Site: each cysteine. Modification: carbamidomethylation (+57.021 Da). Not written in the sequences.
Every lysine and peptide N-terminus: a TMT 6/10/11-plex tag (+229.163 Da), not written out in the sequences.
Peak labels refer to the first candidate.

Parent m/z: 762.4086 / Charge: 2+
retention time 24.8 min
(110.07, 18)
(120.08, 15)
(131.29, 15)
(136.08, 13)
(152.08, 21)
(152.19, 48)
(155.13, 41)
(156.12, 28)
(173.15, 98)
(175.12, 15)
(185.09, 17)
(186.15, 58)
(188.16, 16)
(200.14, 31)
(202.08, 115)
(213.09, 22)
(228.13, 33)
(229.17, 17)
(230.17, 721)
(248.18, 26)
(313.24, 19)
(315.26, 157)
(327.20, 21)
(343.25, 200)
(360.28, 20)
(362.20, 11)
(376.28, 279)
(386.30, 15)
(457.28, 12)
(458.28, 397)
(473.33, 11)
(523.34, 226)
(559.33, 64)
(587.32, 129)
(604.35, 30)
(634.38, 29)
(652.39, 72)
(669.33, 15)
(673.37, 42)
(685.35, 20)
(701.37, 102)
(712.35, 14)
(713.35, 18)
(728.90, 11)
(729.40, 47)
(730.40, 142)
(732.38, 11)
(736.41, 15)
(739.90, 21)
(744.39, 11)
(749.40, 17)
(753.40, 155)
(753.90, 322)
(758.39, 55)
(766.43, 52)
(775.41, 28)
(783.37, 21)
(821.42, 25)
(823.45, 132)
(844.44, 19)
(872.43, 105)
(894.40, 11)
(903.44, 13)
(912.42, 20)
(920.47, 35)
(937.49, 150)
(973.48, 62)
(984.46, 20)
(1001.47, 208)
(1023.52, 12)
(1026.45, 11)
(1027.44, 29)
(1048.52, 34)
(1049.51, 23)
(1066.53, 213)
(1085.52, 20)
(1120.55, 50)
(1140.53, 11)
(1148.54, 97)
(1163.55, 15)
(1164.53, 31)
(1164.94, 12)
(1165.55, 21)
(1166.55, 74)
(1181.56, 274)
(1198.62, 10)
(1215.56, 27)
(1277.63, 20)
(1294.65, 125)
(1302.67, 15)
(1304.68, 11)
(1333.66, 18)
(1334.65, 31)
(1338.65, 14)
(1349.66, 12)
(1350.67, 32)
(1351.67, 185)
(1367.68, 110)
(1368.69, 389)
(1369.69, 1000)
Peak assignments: immonium F (120.08); cleaved tag (230.17); a1 (315.26); b1 (343.25); y1 (376.28); b2 (458.28); y2 (523.34); a3 (559.33); b3 (587.32); y3-H2O (634.38); y3 (652.39); a4 (673.37); b4 (701.37); y4-NH3 (749.40); precursor-H2O++ (753.40); precursor-NH3++ (753.90); b5 (758.39); y4 (766.43); y5 (823.45); a6 (844.44); b6 (872.43); y6-NH3 (920.47); y6 (937.49); a7 (973.48); b7 (1001.47); y7-H2O (1048.52); y7-NH3 (1049.51); y7 (1066.53); a8 (1120.55); b8 (1148.54); y8-H2O (1163.55); y8-NH3 (1164.53); y8 (1181.56)
Matches:
#1 IDENGNEFK 99%
Modified residues: only the fixed ones; Precursor mass error: -0.4 ppm; Backbone bonds with an ion: 8 of 8; Order taken from the database: none

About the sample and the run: Sampled organism(s): Chryseobacterium sp. P567. Experimental condition: strain: WX1; material: cells; time: 24 h; medium: doxycycline degradation medium. Proteins were proteolysed with trypsin. Spectra were recorded on Orbitrap Exploris 480 using HCD fragmentation.